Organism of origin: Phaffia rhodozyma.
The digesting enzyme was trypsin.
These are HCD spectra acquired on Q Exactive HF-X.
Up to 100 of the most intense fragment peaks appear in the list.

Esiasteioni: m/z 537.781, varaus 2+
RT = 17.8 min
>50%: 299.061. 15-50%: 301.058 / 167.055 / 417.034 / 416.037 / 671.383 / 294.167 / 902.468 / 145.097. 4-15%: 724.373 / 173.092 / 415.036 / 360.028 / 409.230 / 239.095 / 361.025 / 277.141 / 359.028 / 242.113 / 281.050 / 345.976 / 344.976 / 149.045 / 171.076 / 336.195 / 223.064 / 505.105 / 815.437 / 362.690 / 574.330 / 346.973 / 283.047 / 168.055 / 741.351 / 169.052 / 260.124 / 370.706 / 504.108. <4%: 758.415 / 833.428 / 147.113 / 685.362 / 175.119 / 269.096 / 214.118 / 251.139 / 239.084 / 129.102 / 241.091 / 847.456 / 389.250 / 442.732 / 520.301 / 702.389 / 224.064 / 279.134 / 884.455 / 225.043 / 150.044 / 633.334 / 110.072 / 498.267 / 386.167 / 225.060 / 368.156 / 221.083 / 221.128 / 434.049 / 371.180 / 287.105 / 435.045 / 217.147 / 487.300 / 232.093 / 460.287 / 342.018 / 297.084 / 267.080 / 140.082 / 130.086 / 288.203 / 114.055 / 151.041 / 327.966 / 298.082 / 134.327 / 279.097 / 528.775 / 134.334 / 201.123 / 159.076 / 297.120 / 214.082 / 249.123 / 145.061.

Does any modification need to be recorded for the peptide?
Negative.

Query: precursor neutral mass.
1073.547 Da [(m/z − 1.00728) × 2].

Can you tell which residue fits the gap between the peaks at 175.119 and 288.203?
The spacing comes out at 113.084. That corresponds to leucine or isoleucine (L/I), residue mass 113.084.

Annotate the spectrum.
y1 +R 175.12, y2 +L 288.20, y4 +AQ 487.30, y5 +S 574.33, y6 +P 671.38, y6^2 336.20, y7 +S 758.42, y8 +G 815.44, y9 +S 902.47, b2 +TA 173.09, b3 +S 260.12, y7-18^2 370.71, y9-18 884.46, y9-18^2 442.73, b3-18 242.11, b5-18 386.17, a2 145.10, prec-18^2 528.78

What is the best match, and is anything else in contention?
TASGSPSAQLR
Confidence: 0.99

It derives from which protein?
Uncharacterized protein (A0A0F7SL19), residues 33 to 43.

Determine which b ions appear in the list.
b2 and b3.

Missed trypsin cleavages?
Zero missed sites.

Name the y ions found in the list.
y1, y2, y4, y5, y6, y7, y8 and y9.